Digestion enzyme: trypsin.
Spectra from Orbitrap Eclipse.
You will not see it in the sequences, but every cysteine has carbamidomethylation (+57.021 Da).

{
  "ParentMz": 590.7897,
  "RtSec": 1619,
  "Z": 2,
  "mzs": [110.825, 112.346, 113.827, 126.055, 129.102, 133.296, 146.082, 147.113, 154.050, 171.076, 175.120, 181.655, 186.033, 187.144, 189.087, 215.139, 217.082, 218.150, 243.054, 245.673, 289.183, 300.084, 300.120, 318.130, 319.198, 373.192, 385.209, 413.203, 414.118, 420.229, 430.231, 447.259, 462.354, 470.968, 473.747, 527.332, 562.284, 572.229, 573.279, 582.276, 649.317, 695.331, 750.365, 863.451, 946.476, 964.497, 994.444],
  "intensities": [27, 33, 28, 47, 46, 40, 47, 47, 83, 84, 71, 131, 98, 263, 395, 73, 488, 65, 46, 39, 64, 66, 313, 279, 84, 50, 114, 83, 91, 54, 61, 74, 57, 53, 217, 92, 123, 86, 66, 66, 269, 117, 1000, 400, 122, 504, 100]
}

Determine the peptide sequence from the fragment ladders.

From precursor m/z 590.7897 and charge 2+, the neutral mass comes to 1179.565 Da.

Beginning at water plus a proton (19.018), read the y ions from the C-terminus:
y1 147.113: +128.095 = K
y2 218.150: +71.037 = A
y3 319.198: +101.048 = T
y4 447.259: +128.061 = Q
y5 562.284: +115.025 = D
y6 649.317: +87.033 = S
y7 750.365: +101.048 = T
y8 863.451: +113.086 = L/I
y9 964.497: +101.046 = T
Whole peptide (MH+) minus the last y ion: 216.08 = possibly D + T, or E + S

Take a proton (1.007) as the start and read the b series from the N-terminus:
b2 217.082: +216.075 = possibly D + T, or E + S
b3 318.130: +101.048 = T

Together the steps give [gap 216.075]TLTSDQTAK, with each open stretch written as its mass. I and L are not distinguished.

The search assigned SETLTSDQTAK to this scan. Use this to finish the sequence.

216.075 = SE (calculated 216.075)
Whole peptide: calculated 1179.562 Da, measured 1179.565.

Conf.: very strong
Annotated peaks: 129.102 -> y1-H2O | 147.113 -> y1 | 187.144 -> int TL-CO | 189.087 -> a2 | 215.139 -> int TL | 217.082 -> b2 | 218.150 -> y2 | 300.120 -> b3-H2O | 318.130 -> b3 | 319.198 -> y3 | 413.203 -> b4-H2O | 430.231 -> y4-NH3 | 447.259 -> y4 | 473.747 -> y9-H2O 2+ | 562.284 -> y5 | 582.276 -> prec-NH3 2+ | 649.317 -> y6 | 750.365 -> y7 | 863.451 -> y8 | 964.497 -> y9